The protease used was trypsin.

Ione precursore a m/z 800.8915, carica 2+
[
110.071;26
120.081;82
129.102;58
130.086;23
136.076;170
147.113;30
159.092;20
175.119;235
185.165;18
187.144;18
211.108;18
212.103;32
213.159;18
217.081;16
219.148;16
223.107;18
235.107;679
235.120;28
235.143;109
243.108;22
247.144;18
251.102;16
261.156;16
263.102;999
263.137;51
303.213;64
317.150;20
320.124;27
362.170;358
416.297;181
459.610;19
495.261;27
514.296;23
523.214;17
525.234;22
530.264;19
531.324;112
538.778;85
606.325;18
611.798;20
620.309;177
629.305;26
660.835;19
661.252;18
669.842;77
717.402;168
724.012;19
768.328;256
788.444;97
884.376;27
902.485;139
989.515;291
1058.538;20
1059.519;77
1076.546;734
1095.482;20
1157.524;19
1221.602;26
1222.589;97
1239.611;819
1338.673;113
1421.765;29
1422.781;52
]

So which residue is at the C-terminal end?
The residue is arginine (R).

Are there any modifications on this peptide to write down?
None.

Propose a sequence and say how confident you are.
DFVYSSNAWDLKR
Reliability: very high
Other possibilities: -

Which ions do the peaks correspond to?
- 120.081: F immonium
- 136.076: Y immonium
- 159.092: W immonium
- 175.119: y1
- 219.148: internal-FV-28
- 223.107: internal-YS-28
- 235.107: a2
- 235.143: internal-VY-28
- 247.144: internal-FV
- 251.102: internal-YS
- 263.102: b2
- 263.137: internal-VY
- 303.213: y2
- 362.170: b3
- 416.297: y3
- 495.261: y8(2+)
- 514.296: y4-17
- 525.234: b4
- 530.264: y9-17(2+)
- 531.324: y4
- 538.778: y9(2+)
- 611.798: y10-17(2+)
- 620.309: y10(2+)
- 660.835: y11-18(2+)
- 669.842: y11(2+)
- 717.402: y5
- 788.444: y6
- 884.376: b8
- 902.485: y7
- 989.515: y8
- 1058.538: y9-18
- 1059.519: y9-17
- 1076.546: y9
- 1221.602: y10-18
- 1222.589: y10-17
- 1239.611: y10
- 1338.673: y11

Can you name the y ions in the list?
y1, y2, y3, y4, y5, y6, y7, y8, y9, y10 and y11.

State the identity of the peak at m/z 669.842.
Ion: y11(2+). m/z: 669.842. Corresponds to the last 11 residues (VYSSNAWDLKR), charge 2+.

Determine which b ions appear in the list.
b2, b3, b4 and b8.